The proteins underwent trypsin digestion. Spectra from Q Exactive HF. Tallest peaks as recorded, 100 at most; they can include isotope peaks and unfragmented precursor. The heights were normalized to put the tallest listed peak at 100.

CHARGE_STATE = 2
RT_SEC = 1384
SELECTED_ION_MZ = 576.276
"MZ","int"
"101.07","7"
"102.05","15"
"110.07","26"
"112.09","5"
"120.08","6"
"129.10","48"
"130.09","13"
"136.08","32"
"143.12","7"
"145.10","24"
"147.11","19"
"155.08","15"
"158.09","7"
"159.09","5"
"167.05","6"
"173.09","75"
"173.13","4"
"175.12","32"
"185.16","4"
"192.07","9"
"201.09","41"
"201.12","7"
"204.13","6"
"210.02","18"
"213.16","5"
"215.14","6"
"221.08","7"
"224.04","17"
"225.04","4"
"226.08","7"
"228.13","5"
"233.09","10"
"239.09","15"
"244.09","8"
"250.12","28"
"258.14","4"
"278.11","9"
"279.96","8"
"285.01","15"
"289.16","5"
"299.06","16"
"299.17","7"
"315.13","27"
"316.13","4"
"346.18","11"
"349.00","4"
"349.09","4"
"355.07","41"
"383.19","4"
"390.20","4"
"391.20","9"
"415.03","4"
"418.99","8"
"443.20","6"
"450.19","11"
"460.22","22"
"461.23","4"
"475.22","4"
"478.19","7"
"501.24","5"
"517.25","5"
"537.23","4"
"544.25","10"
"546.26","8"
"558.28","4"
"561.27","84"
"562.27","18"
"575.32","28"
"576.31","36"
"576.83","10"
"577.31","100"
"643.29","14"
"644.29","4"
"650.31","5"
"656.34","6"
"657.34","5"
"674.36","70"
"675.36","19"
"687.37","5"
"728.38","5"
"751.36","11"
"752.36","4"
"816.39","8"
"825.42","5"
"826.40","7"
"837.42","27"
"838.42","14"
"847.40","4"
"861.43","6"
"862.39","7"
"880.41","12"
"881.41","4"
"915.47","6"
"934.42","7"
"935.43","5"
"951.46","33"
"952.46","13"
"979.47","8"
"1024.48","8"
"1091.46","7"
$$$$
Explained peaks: 175.12 y1 +R | 289.16 y2 +N | 346.18 y3 +G | 460.22 y4 +N | 561.27 y5 +T | 674.36 y6 +L | 837.42 y7 +Y | 951.46 y8 +N | 201.09 b2 +AE | 315.13 b3 +N | 478.19 b4 +Y | 158.09 y1-NH3 | 443.20 y4-NH3 | 544.25 y5-NH3 | 656.34 y6-H2O | 173.09 a2 | 450.19 a4 | 215.14 int LT | 226.08 int EN-H2O | 244.09 int EN | 250.12 int NY-CO | 278.11 int NY | 391.20 int NYL | 102.05 E immonium | 112.09 R-NH3 immonium | 136.08 Y immonium | 316.13 b3 isotope | 461.23 y4 isotope | 562.27 y5 isotope | 657.34 y6-H2O isotope | 675.36 y6 isotope | 838.42 y7 isotope | 952.46 y8 isotope
Proposed sequence: AENYLTNGNR (confidence 99%)
Mods: none
Chemical formula: C47H74N16O18
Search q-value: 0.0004
Precursor neutral mass: 1150.537 Da